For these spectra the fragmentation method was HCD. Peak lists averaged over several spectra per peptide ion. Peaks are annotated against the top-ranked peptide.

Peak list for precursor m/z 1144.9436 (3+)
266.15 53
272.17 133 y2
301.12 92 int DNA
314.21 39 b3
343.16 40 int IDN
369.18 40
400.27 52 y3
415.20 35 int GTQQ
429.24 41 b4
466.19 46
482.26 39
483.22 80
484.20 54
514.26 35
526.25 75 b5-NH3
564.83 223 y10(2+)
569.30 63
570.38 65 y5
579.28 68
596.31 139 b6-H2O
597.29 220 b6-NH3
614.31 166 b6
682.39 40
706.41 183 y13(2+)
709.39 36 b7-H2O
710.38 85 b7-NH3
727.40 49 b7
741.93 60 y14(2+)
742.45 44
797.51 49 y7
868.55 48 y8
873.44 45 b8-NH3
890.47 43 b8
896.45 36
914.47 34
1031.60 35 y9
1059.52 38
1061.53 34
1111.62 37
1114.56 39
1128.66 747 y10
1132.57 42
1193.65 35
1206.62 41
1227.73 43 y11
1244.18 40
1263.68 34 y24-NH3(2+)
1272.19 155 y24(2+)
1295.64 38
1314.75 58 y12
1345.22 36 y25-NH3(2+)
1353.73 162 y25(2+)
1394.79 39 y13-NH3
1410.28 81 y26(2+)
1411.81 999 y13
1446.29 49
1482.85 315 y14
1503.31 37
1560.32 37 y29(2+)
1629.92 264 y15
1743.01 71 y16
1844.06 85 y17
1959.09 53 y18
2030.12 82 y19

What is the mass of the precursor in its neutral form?
From (m/z − 1.00728) × 3 we get 3431.809 Da.

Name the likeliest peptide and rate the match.
SLIDNALYGTQQVADTLFAPSVPYANLGLKPR [very high]

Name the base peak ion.
The ion y13 gives the peak at m/z 1411.81; it corresponds to the last 13 residues (PSVPYANLGLKPR), charge 1+.